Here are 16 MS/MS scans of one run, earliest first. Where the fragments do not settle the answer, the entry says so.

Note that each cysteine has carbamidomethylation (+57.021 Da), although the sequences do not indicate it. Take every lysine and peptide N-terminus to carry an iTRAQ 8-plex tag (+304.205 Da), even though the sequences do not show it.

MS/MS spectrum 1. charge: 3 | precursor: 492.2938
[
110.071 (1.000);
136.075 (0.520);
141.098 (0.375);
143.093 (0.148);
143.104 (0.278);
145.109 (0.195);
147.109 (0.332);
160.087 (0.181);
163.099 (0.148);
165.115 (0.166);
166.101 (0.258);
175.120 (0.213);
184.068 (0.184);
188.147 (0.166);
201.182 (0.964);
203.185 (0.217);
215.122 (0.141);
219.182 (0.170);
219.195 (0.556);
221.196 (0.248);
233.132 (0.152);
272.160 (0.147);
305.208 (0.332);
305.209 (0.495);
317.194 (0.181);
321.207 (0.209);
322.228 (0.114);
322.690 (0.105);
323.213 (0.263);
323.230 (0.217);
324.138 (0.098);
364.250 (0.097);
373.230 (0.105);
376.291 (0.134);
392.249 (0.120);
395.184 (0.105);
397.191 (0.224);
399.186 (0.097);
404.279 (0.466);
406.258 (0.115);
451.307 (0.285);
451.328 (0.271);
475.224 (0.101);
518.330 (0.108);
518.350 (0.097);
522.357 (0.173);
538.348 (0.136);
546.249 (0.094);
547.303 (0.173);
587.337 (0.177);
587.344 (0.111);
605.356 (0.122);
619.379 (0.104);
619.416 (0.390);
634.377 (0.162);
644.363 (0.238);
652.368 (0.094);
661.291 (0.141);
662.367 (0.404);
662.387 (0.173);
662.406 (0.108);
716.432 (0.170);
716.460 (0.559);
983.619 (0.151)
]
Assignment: VNSGPPPAK - 0.85
Mods: only the fixed ones
Elemental formula: C52[13C]14H111N17[15N]2O18
Calculated monoisotopic mass: 1473.8765 Da
Bond coverage: 7 of 8
Organism: Arachis hypogaea
Order not fixed by the main ion series: A8-K9
Marked peaks:
[
110.071 (1.000) <none>;
136.075 (0.520) <none>;
141.098 (0.375) <none>;
143.093 (0.148) <none>;
143.104 (0.278) <none>;
145.109 (0.195) <none>;
147.109 (0.332) <none>;
160.087 (0.181) <none>;
163.099 (0.148) <none>;
165.115 (0.166) <none>;
166.101 (0.258) <none>;
175.120 (0.213) <none>;
184.068 (0.184) <none>;
188.147 (0.166) <none>;
201.182 (0.964) <none>;
203.185 (0.217) <none>;
215.122 (0.141) <none>;
219.182 (0.170) <none>;
219.195 (0.556) <none>;
221.196 (0.248) <none>;
233.132 (0.152) <none>;
272.160 (0.147) <none>;
305.208 (0.332) <none>;
305.209 (0.495) <none>;
317.194 (0.181) <none>;
321.207 (0.209) <none>;
322.228 (0.114) <none>;
322.690 (0.105) <none>;
323.213 (0.263) <none>;
323.230 (0.217) <none>;
324.138 (0.098) <none>;
364.250 (0.097) <none>;
373.230 (0.105) <none>;
376.291 (0.134) <a1>;
392.249 (0.120) <none>;
395.184 (0.105) <none>;
397.191 (0.224) <none>;
399.186 (0.097) <none>;
404.279 (0.466) <b1>;
406.258 (0.115) <none>;
451.307 (0.285) <none>;
451.328 (0.271) <none>;
475.224 (0.101) <none>;
518.330 (0.108) <b2>;
518.350 (0.097) <none>;
522.357 (0.173) <y2>;
538.348 (0.136) <none>;
546.249 (0.094) <none>;
547.303 (0.173) <none>;
587.337 (0.177) <none>;
587.344 (0.111) <b3-H2O>;
605.356 (0.122) <b3>;
619.379 (0.104) <none>;
619.416 (0.390) <y3>;
634.377 (0.162) <none>;
644.363 (0.238) <b4-H2O>;
652.368 (0.094) <none>;
661.291 (0.141) <none>;
662.367 (0.404) <none>;
662.387 (0.173) <b4>;
662.406 (0.108) <none>;
716.432 (0.170) <none>;
716.460 (0.559) <y4>;
983.619 (0.151) <none>
]

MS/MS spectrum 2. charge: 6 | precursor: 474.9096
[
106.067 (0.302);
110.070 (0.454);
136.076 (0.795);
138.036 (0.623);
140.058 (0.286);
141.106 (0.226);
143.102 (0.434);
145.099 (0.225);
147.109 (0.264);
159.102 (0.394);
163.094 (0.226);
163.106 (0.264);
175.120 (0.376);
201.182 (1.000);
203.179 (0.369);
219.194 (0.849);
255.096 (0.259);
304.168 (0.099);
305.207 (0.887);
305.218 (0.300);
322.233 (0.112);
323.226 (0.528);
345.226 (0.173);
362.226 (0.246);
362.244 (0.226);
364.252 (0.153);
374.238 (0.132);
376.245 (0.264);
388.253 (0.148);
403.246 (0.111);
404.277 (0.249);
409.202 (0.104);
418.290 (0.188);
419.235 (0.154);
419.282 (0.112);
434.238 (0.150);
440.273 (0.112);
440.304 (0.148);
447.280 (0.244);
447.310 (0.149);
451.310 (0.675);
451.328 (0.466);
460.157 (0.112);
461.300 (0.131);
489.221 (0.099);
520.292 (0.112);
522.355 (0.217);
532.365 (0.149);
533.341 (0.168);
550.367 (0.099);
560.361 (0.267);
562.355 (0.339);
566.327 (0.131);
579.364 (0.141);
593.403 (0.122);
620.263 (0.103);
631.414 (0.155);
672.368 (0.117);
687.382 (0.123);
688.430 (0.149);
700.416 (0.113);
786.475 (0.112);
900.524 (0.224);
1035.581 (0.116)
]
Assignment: no confident match

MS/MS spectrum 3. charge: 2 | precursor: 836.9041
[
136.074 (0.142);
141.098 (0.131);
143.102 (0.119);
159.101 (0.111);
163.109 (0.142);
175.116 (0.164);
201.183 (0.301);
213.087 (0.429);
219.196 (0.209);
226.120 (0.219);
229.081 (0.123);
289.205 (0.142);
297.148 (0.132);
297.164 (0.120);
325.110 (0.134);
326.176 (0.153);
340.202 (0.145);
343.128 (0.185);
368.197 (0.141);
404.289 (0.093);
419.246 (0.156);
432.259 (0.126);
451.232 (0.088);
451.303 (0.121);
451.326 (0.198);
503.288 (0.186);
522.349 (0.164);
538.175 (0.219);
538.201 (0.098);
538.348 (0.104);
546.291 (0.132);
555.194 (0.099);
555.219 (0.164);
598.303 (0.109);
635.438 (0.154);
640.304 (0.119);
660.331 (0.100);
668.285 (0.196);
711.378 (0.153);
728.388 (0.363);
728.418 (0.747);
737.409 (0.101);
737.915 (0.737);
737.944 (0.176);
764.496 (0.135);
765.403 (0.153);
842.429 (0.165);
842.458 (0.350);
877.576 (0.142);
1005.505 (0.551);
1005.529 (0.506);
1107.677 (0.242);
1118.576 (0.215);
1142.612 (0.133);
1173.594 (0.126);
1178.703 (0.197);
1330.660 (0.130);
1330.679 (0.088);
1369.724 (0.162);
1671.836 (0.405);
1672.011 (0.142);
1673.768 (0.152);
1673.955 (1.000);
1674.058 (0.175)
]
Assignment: no reliable match

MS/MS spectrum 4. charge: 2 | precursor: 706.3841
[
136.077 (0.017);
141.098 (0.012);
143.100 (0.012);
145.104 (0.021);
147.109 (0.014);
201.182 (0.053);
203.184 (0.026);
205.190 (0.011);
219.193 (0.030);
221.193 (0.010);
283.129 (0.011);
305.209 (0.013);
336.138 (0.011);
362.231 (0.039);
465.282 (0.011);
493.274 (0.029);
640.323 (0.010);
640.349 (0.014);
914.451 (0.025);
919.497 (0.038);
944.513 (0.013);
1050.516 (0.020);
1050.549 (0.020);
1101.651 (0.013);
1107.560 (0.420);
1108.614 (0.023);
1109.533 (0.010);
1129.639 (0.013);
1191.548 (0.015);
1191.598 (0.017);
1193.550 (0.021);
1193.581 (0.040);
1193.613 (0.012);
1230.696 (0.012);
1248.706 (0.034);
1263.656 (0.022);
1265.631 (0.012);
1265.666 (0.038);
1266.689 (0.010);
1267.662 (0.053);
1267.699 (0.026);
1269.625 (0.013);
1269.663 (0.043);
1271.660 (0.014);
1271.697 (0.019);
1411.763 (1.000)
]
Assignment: no confident match

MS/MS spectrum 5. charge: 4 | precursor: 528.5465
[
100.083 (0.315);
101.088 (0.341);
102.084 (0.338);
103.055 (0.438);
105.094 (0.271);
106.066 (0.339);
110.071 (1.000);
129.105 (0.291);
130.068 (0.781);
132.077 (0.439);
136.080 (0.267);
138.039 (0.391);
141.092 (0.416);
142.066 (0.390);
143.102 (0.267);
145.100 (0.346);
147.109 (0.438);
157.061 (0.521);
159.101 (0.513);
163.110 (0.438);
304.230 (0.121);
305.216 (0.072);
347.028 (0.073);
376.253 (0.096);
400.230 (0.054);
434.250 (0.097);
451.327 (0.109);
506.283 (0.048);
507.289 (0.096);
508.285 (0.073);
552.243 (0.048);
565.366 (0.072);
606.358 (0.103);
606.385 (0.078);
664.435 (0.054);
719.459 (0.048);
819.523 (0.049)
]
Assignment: EM[Oxidation]KSMDSINK - 0.25 / EMKSM[Oxidation]DSINK - 0.20
Marked peaks (first sequence):
[
100.083 (0.315) <none>;
101.088 (0.341) <none>;
102.084 (0.338) <none>;
103.055 (0.438) <none>;
105.094 (0.271) <none>;
106.066 (0.339) <none>;
110.071 (1.000) <none>;
129.105 (0.291) <none>;
130.068 (0.781) <none>;
132.077 (0.439) <none>;
136.080 (0.267) <none>;
138.039 (0.391) <none>;
141.092 (0.416) <none>;
142.066 (0.390) <none>;
143.102 (0.267) <none>;
145.100 (0.346) <none>;
147.109 (0.438) <none>;
157.061 (0.521) <none>;
159.101 (0.513) <none>;
163.110 (0.438) <none>;
304.230 (0.121) <none>;
305.216 (0.072) <intact tag>;
347.028 (0.073) <none>;
376.253 (0.096) <none>;
400.230 (0.054) <none>;
434.250 (0.097) <b1>;
451.327 (0.109) <y1>;
506.283 (0.048) <y6(2+)>;
507.289 (0.096) <b3(2+)>;
508.285 (0.073) <none>;
552.243 (0.048) <none>;
565.366 (0.072) <y2>;
606.358 (0.103) <none>;
606.385 (0.078) <none>;
664.435 (0.054) <none>;
719.459 (0.048) <none>;
819.523 (0.049) <none>
]

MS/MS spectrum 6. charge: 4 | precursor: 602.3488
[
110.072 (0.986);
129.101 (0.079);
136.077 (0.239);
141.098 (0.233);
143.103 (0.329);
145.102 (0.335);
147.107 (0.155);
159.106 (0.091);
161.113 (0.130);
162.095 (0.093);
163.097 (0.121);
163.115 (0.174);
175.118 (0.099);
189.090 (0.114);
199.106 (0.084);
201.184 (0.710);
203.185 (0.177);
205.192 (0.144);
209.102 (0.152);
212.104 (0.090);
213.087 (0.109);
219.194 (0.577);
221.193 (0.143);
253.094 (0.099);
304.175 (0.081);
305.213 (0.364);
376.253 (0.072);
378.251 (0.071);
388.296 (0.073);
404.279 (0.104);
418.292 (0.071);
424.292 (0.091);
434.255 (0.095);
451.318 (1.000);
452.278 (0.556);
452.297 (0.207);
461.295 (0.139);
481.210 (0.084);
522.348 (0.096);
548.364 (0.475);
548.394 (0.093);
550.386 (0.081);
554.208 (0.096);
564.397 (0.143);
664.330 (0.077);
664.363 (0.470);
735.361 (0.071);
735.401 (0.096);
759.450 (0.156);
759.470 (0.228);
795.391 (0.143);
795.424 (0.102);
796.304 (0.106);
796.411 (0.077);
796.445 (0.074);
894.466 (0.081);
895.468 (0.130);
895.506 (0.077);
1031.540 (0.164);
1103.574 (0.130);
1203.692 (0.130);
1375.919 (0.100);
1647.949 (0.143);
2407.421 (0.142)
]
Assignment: unassigned

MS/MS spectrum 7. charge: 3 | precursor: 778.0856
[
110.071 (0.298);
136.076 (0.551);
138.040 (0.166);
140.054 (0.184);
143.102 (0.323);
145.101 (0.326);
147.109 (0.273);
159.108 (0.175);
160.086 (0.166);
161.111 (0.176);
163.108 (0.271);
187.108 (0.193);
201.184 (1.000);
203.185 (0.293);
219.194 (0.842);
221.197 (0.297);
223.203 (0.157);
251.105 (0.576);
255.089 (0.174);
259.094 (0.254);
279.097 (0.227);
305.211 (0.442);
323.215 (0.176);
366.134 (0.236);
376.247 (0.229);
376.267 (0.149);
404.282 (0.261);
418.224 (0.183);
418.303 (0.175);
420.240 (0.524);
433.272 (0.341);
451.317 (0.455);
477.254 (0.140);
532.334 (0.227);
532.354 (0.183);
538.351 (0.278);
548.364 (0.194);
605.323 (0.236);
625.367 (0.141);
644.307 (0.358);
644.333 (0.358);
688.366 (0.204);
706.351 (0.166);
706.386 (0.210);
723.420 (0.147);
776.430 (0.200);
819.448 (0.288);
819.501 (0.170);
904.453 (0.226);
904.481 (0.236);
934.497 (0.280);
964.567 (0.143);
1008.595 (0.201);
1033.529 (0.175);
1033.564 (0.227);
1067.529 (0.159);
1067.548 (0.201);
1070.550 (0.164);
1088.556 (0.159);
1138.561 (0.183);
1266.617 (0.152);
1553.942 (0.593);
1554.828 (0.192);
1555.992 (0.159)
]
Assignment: not identified

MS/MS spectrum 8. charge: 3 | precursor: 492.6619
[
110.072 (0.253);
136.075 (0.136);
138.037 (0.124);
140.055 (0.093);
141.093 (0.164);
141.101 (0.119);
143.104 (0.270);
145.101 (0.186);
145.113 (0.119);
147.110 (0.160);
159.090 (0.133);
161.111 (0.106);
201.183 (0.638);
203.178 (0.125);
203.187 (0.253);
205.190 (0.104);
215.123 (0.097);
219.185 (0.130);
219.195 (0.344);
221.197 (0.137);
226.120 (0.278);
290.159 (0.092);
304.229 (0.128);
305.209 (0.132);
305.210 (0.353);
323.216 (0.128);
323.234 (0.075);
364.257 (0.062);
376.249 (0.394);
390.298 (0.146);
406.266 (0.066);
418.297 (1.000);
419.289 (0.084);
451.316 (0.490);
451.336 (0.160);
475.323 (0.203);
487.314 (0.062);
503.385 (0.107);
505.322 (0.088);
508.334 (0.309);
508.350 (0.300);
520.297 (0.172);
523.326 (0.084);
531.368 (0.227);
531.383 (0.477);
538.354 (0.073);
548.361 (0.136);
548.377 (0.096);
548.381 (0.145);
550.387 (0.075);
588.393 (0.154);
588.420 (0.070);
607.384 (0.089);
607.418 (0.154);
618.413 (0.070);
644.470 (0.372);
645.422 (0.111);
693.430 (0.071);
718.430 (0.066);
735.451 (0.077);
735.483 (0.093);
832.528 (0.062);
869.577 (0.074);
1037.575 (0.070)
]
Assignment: LILPQVGK - 0.80
Marked peaks:
[
110.072 (0.253) <none>;
136.075 (0.136) <none>;
138.037 (0.124) <none>;
140.055 (0.093) <none>;
141.093 (0.164) <none>;
141.101 (0.119) <none>;
143.104 (0.270) <none>;
145.101 (0.186) <none>;
145.113 (0.119) <none>;
147.110 (0.160) <none>;
159.090 (0.133) <none>;
161.111 (0.106) <none>;
201.183 (0.638) <none>;
203.178 (0.125) <none>;
203.187 (0.253) <none>;
205.190 (0.104) <none>;
215.123 (0.097) <none>;
219.185 (0.130) <none>;
219.195 (0.344) <none>;
221.197 (0.137) <none>;
226.120 (0.278) <none>;
290.159 (0.092) <none>;
304.229 (0.128) <none>;
305.209 (0.132) <none>;
305.210 (0.353) <none>;
323.216 (0.128) <none>;
323.234 (0.075) <none>;
364.257 (0.062) <none>;
376.249 (0.394) <none>;
390.298 (0.146) <a1>;
406.266 (0.066) <none>;
418.297 (1.000) <b1>;
419.289 (0.084) <none>;
451.316 (0.490) <y1>;
451.336 (0.160) <none>;
475.323 (0.203) <none>;
487.314 (0.062) <none>;
503.385 (0.107) <a2>;
505.322 (0.088) <none>;
508.334 (0.309) <y2>;
508.350 (0.300) <none>;
520.297 (0.172) <none>;
523.326 (0.084) <none>;
531.368 (0.227) <none>;
531.383 (0.477) <b2>;
538.354 (0.073) <none>;
548.361 (0.136) <none>;
548.377 (0.096) <none>;
548.381 (0.145) <none>;
550.387 (0.075) <none>;
588.393 (0.154) <none>;
588.420 (0.070) <none>;
607.384 (0.089) <none>;
607.418 (0.154) <y3>;
618.413 (0.070) <none>;
644.470 (0.372) <b3>;
645.422 (0.111) <none>;
693.430 (0.071) <none>;
718.430 (0.066) <y4-NH3>;
735.451 (0.077) <none>;
735.483 (0.093) <none>;
832.528 (0.062) <y5>;
869.577 (0.074) <b5>;
1037.575 (0.070) <none>
]

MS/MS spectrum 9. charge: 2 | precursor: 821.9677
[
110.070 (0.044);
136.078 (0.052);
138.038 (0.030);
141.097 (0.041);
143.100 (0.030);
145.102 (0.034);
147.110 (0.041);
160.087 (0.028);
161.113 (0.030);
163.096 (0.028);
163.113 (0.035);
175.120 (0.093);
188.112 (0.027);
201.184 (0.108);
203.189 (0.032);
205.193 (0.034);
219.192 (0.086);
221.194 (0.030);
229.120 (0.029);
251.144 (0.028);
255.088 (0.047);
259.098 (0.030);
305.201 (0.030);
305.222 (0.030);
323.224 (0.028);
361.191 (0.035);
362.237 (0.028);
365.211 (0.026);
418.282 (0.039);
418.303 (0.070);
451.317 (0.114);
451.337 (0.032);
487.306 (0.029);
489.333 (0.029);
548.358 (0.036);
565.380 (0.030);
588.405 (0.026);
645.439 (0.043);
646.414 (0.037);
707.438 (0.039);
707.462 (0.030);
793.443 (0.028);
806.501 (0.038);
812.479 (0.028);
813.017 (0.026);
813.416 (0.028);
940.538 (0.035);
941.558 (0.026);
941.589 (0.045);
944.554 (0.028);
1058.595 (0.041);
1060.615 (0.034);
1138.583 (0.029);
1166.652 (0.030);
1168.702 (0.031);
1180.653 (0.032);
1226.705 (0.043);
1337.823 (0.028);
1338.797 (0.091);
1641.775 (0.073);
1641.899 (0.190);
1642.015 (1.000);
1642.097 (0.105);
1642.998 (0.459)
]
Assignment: no peptide assigned

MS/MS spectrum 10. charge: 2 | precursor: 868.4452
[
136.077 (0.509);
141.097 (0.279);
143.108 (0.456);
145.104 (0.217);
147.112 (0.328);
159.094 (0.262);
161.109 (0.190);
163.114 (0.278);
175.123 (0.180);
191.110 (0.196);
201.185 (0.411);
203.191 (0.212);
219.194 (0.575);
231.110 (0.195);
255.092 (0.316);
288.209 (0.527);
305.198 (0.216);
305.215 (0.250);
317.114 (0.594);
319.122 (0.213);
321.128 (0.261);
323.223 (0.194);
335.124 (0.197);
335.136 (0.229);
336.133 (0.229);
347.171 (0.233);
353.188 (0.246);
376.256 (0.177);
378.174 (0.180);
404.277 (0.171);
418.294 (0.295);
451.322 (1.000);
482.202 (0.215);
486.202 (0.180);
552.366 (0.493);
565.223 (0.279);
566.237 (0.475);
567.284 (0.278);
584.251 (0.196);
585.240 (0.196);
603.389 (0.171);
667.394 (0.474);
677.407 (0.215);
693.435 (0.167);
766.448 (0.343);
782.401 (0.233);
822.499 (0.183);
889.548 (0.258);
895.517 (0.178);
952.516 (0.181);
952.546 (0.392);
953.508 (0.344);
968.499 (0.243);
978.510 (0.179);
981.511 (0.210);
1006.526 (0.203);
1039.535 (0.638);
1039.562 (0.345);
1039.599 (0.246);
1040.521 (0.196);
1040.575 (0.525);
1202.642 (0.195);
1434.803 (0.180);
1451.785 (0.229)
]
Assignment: no peptide assigned

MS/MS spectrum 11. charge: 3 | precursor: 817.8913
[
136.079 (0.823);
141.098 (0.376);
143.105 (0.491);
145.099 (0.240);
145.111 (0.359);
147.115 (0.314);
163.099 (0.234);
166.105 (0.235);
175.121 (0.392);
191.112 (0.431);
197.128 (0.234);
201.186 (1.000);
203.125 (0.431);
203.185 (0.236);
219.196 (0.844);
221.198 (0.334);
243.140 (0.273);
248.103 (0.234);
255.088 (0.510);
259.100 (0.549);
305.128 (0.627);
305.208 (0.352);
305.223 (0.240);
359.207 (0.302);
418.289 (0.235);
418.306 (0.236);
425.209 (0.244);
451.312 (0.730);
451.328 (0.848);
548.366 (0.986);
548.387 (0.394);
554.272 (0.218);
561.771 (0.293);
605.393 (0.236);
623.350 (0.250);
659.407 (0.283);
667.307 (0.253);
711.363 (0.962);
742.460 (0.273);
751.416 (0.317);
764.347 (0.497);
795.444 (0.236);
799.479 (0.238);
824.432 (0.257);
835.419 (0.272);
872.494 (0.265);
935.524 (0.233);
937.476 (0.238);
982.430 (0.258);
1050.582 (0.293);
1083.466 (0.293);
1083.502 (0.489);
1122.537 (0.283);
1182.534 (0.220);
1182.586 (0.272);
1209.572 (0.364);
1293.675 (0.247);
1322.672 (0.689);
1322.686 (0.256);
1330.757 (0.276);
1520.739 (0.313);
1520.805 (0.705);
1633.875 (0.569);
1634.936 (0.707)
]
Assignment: no reliable match

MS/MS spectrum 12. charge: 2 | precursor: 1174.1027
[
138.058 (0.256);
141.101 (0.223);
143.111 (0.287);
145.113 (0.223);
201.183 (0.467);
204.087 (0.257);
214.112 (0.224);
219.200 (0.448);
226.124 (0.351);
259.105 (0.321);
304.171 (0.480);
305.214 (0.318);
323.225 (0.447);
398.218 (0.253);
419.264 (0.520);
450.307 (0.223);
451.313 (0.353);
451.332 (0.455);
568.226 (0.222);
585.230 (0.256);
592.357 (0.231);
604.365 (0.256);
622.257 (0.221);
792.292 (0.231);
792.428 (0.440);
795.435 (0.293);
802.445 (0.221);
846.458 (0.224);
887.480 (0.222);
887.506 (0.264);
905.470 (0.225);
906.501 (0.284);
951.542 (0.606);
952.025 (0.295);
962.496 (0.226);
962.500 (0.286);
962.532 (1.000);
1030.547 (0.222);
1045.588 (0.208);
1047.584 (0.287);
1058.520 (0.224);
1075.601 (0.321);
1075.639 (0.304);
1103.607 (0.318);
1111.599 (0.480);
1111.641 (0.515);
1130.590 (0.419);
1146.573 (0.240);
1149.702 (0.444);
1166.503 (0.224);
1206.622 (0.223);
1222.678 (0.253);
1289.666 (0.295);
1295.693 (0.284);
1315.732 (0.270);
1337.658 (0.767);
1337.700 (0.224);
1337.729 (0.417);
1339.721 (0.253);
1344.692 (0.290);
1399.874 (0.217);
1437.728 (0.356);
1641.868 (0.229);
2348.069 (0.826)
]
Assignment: unknown

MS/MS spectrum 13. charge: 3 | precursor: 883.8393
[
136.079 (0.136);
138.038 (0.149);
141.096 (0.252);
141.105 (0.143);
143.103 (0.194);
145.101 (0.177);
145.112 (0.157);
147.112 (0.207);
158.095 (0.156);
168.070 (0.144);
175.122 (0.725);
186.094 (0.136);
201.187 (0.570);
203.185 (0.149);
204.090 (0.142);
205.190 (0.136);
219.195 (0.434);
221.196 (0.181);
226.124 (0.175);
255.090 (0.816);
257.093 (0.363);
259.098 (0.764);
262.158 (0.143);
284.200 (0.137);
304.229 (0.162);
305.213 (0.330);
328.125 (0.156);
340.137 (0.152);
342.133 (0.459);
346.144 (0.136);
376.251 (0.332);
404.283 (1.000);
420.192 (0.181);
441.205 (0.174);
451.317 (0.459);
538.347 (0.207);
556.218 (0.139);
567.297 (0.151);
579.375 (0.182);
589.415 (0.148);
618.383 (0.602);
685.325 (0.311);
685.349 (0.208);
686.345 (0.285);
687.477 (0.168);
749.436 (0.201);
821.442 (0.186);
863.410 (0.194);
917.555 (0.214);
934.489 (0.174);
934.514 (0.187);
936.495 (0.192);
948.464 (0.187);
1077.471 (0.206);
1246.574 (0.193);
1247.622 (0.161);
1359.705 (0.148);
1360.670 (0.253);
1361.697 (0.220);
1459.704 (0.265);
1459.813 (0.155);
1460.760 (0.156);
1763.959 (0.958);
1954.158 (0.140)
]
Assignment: unidentified

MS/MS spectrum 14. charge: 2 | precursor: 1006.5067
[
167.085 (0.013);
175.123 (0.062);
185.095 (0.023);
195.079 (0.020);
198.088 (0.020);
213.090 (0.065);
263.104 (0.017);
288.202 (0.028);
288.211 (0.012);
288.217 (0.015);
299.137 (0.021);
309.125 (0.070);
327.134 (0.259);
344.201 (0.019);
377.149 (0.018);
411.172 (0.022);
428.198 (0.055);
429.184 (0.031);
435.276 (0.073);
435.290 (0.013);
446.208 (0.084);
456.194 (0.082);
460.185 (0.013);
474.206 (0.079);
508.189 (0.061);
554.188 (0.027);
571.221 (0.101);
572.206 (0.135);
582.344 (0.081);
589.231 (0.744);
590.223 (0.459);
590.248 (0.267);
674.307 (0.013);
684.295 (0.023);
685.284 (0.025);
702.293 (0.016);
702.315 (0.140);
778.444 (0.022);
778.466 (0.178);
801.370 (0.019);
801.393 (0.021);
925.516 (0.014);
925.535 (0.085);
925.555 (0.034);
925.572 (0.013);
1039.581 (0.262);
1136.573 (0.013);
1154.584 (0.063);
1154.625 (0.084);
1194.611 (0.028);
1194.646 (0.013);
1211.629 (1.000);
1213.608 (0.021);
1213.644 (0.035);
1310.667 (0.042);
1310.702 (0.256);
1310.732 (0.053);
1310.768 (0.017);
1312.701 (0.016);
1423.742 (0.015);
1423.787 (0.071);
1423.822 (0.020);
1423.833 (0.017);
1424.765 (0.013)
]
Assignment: not identified

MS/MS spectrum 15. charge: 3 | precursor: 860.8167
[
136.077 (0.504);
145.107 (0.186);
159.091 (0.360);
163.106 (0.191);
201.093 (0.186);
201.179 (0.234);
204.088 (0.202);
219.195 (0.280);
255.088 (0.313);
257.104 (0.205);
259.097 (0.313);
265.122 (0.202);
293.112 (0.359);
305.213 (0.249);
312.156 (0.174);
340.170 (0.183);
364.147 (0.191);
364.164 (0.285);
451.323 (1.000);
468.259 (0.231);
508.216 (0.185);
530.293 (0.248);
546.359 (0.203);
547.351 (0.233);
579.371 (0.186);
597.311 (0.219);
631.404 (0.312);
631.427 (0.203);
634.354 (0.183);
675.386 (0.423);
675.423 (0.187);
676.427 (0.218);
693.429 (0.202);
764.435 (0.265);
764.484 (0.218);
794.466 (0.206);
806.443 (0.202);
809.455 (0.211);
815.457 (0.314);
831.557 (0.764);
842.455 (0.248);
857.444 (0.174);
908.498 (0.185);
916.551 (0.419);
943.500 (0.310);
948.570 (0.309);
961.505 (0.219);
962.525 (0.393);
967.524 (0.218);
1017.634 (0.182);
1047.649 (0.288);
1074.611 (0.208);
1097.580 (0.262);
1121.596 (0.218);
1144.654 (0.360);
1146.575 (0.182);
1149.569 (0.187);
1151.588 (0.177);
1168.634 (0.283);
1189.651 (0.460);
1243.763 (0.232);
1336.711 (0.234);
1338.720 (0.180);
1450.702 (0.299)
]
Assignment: DSLWDSIAEELWPIVAK - 0.50
Marked peaks:
[
136.077 (0.504) <none>;
145.107 (0.186) <none>;
159.091 (0.360) <immonium W>;
163.106 (0.191) <none>;
201.093 (0.186) <none>;
201.179 (0.234) <none>;
204.088 (0.202) <none>;
219.195 (0.280) <none>;
255.088 (0.313) <none>;
257.104 (0.205) <none>;
259.097 (0.313) <none>;
265.122 (0.202) <none>;
293.112 (0.359) <none>;
305.213 (0.249) <intact tag>;
312.156 (0.174) <none>;
340.170 (0.183) <none>;
364.147 (0.191) <none>;
364.164 (0.285) <none>;
451.323 (1.000) <y1>;
468.259 (0.231) <none>;
508.216 (0.185) <none>;
530.293 (0.248) <none>;
546.359 (0.203) <none>;
547.351 (0.233) <none>;
579.371 (0.186) <none>;
597.311 (0.219) <none>;
631.404 (0.312) <none>;
631.427 (0.203) <none>;
634.354 (0.183) <none>;
675.386 (0.423) <none>;
675.423 (0.187) <none>;
676.427 (0.218) <none>;
693.429 (0.202) <none>;
764.435 (0.265) <none>;
764.484 (0.218) <none>;
794.466 (0.206) <none>;
806.443 (0.202) <b4>;
809.455 (0.211) <none>;
815.457 (0.314) <none>;
831.557 (0.764) <y5>;
842.455 (0.248) <none>;
857.444 (0.174) <none>;
908.498 (0.185) <none>;
916.551 (0.419) <none>;
943.500 (0.310) <none>;
948.570 (0.309) <none>;
961.505 (0.219) <none>;
962.525 (0.393) <none>;
967.524 (0.218) <none>;
1017.634 (0.182) <y6>;
1047.649 (0.288) <none>;
1074.611 (0.208) <none>;
1097.580 (0.262) <none>;
1121.596 (0.218) <b7>;
1144.654 (0.360) <none>;
1146.575 (0.182) <none>;
1149.569 (0.187) <none>;
1151.588 (0.177) <none>;
1168.634 (0.283) <none>;
1189.651 (0.460) <none>;
1243.763 (0.232) <none>;
1336.711 (0.234) <none>;
1338.720 (0.180) <none>;
1450.702 (0.299) <b10>
]
Probable co-eluting peptide: AGLEASQIDFYEINEAFSVVALANQK (4+), giving b3 546.359, y7 1047.649, b8 1074.611, b9 1189.651, b10 1336.711

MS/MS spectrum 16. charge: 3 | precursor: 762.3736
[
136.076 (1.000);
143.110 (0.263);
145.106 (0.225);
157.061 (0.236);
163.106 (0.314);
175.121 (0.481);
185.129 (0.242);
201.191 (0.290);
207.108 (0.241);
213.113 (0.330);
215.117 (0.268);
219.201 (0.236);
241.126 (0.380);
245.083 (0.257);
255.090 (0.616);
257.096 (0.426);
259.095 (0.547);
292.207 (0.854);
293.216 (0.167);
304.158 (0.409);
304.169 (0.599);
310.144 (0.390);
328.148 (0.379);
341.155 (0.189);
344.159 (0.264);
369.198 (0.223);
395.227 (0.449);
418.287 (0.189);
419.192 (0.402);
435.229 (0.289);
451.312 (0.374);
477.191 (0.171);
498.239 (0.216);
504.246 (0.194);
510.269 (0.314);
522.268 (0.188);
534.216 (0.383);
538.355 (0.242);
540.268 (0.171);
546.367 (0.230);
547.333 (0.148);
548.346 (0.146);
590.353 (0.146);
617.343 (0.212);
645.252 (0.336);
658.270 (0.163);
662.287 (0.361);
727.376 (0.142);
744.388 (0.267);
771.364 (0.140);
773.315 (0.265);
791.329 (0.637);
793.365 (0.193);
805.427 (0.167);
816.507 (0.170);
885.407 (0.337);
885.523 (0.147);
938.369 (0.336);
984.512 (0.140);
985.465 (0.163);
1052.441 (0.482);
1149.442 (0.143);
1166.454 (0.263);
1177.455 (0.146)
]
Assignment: no peptide assigned

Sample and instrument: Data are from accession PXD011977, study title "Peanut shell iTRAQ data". The sample was taken from Arachis hypogaea. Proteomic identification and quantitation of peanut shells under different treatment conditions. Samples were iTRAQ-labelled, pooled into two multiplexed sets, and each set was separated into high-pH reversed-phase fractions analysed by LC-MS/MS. Sample conditions: run type: fraction series; material: shell; extract: high-pH reversed-phase peptide fraction; itraq channels: mixed treatment conditions. The digesting enzyme was trypsin. Recorded on TripleTOF 5600.